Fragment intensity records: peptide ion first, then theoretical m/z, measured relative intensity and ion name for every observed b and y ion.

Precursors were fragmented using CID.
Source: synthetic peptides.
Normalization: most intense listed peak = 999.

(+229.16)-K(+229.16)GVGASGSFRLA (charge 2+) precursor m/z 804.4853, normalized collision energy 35
359.240|10 y3
479.808|30 b6++
482.764|20 y10++
506.309|30 y4
508.319|20 b7++
551.835|110 b8++
587.428|280 b1
593.341|20 y5
625.369|60 b9++
644.450|110 b2
650.362|30 y6
703.419|999 b10++
737.394|170 y7
743.518|140 b3
759.961|809 b11++
865.453|150 y9
871.577|60 b5
958.609|30 b6
964.521|40 y10
1015.630|30 b7
1021.543|330 y11
1102.662|40 b8
1249.730|40 b9

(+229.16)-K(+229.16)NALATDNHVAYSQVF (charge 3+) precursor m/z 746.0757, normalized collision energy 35
443.300|40 b4++
475.740|280 y8++
587.428|999 b1
643.309|200 y5
643.877|240 b8++
676.318|120 y12++
712.407|559 b9++
714.346|120 y6
761.941|519 b10++
797.459|639 b11++
878.991|559 b12++
922.507|160 b13++
986.536|360 b14++
1036.070|120 b15++
1064.516|40 y9

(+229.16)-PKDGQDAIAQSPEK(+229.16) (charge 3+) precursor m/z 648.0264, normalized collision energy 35
301.689|110 y3++
345.205|60 y4++
376.276|70 y1
378.216|40 b5++
409.234|20 y5++
435.730|140 b6++
444.753|20 y6++
455.318|40 b2
471.248|190 b7++
501.295|30 y7++
505.318|70 y2
527.790|360 b8++
536.814|10 y8++
563.309|360 b9++
570.345|90 b3
602.371|999 y3
627.366|959 b4
658.356|20 y10++
670.854|799 b11++
689.403|400 y4
719.380|20 b12++
755.425|50 b5
783.902|30 b13++
817.462|170 y5
870.452|60 b6
888.499|190 y6
941.489|20 b7
1001.583|20 y7
1054.573|50 b8
1072.620|10 y8
1125.610|50 b9

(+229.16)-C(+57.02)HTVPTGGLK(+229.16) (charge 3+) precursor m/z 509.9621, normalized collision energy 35
314.657|40 b3++
364.192|70 b4++
376.276|60 y1
401.255|999 y6++
450.789|30 y7++
463.242|20 b6++
489.360|40 y2
491.753|20 b7++
520.263|20 b8++
527.260|10 b2
546.381|30 y3
576.805|40 b9++
603.403|80 y4
628.307|20 b3
704.450|30 y5
727.376|410 b4
801.503|110 y6

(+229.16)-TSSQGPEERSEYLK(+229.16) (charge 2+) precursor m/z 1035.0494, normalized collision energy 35
331.218|48 b1
376.276|309 y1
418.250|48 b2
489.360|166 y2
505.282|119 b3
577.324|95 y7++
633.341|285 b4
644.820|48 b10++
652.423|500 y3
690.362|285 b5
709.341|95 b11++
718.883|71 y10++
781.466|119 y4
782.912|48 y11++
787.415|48 b6
790.873|143 b12++
826.428|166 y12++
847.415|238 b13++
868.498|262 y5
869.944|214 y13++
916.457|999 b7
1024.599|309 y6
1045.500|285 b8
1153.641|904 y7
1201.601|119 b9
1288.633|71 b10
1379.737|190 y9
1417.676|404 b11
1436.758|523 y10
1564.817|71 y11
1580.739|143 b12
1651.849|119 y12
1693.823|333 b13
1738.881|190 y13

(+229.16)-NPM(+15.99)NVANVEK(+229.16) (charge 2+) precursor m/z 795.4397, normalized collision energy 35
344.213|999 b1
376.276|666 y1
505.318|666 y2
623.837|333 y9++
718.430|333 y4
1246.666|999 y9

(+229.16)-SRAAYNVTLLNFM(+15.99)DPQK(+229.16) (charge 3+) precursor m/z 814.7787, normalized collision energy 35
301.197|50 y3++
358.711|20 y4++
376.276|150 y1
432.228|20 y5++
446.746|30 b6++
473.303|20 b2
496.280|40 b7++
504.334|40 y2
505.763|40 y6++
544.340|10 b3
546.804|180 b8++
562.784|20 y7++
601.387|969 y3
603.346|390 b9++
615.378|20 b4
619.326|40 y8++
659.888|420 b10++
675.868|20 y9++
716.414|480 y4
726.392|30 y10++
775.926|40 y11++
778.441|70 b5
790.443|390 b12++
832.948|20 y12++
863.449|240 y5
892.484|30 b6
914.479|20 y13++
921.474|999 b14++
970.001|20 b15++
991.552|50 b7
1010.518|100 y6
1034.030|40 b16++
1092.600|50 b8
1124.561|150 y7
1205.684|70 b9
1237.645|50 y8
1318.768|80 b10
1432.811|40 b11
1579.879|10 b12

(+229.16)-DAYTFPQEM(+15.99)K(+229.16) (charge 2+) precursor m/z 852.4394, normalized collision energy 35
345.197|300 b1
376.276|150 y1
416.234|230 b2
439.236|20 y5++
523.311|140 y2
579.298|470 b3
652.354|130 y3
680.344|50 y9++
680.345|519 b4
780.412|30 y4
827.414|999 b5
877.465|889 y5
924.466|40 b6
1024.533|310 y6
1052.525|80 b7
1125.581|290 y7
1181.568|280 b8
1288.645|150 y8
1328.603|60 b9
1359.682|180 y9

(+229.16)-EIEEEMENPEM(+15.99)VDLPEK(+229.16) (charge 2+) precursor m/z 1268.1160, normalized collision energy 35
359.213|20 b1
376.276|130 y1
472.297|40 b2
505.318|20 y2
601.339|140 b3
602.371|829 y3
603.318|100 y8++
715.455|929 y4
730.382|160 b4
830.482|260 y5
859.425|310 b5
929.551|120 y6
990.465|220 b6
1032.471|10 y15++
1076.586|90 y7
1119.508|639 b7
1205.629|150 y8
1233.551|999 b8
1302.681|400 y9
1330.603|50 b9
1416.724|200 y10
1459.646|190 b10
1545.767|60 y11
1606.681|90 b11
1676.807|80 y12
1705.750|140 b12
1805.850|30 y13
1820.777|410 b13
1933.861|270 b14
1934.892|200 y14

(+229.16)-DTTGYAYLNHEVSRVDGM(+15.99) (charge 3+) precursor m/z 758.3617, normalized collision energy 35
345.197|230 b1
523.240|307 y9++
580.262|77 y10++
593.271|154 y5
604.314|307 b4
636.804|307 y11++
680.303|461 y6
683.335|692 b10++
718.335|384 y12++
747.857|538 b11++
767.377|307 b5
779.372|538 y7
797.391|461 b12++
838.414|999 b6
840.907|154 b13++
908.414|692 y8
918.958|230 b14++
964.944|154 y17++
968.492|230 b15++
1001.478|846 b7
1026.005|384 b16++
1045.473|384 y9
1054.516|230 b17++
1114.562|384 b8
1159.516|230 y10
1228.605|538 b9